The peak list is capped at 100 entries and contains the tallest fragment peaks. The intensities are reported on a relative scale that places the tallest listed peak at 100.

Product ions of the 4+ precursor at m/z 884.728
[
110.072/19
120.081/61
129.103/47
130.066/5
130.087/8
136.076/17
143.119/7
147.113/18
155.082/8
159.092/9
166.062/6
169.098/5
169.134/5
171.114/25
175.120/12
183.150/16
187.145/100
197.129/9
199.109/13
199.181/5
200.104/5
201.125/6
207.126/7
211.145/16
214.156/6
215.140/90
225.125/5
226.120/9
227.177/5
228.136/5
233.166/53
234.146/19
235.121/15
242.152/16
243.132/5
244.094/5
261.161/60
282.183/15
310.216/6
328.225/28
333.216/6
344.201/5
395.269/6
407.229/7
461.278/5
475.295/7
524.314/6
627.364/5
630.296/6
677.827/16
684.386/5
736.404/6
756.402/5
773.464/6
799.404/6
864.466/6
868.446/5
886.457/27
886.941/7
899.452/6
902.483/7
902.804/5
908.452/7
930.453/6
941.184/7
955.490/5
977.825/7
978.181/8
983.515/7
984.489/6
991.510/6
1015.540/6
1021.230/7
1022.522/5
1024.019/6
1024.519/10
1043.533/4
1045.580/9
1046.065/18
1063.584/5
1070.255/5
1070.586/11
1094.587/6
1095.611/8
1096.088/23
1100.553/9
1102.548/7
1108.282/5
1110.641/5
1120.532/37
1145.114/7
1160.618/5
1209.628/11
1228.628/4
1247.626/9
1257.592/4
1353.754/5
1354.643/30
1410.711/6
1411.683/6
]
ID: TLLFLQDNGTLKPLAIELSLPHPDGDQFGAVSK with an M+1 precursor
ID confidence: tentative, 50%
Also possible: TLLFLQDDGTLKPLAIELSLPHPDGDQFGAVSK (tentative, 40%)
More than one sequence is compatible with the scan.
Peak labels under the best match: 147.113 is y1; 234.146 is y2; 333.216 is y3; 461.278 is y5; 736.404 is y7; 908.452 is y9; 1120.532 is y11; 1257.592 is y12; 1354.643 is y13; 677.827 is y13 2+; 955.490 is y18 2+; 1096.088 is y21 2+; 215.140 is b2; 328.225 is b3; 475.295 is b4; 129.103 is y1-H2O; 130.087 is y1-NH3; 197.129 is b2-H2O; 310.216 is b3-H2O; 187.145 is a2; 228.136 is GAV internal; 282.183 is PLA internal; 395.269 is PLAI internal; 524.314 is PLAIE internal; 110.072 is H immonium; 120.081 is F immonium

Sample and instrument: Digestion of the proteins employed trypsin. Precursor fragmentation: HCD.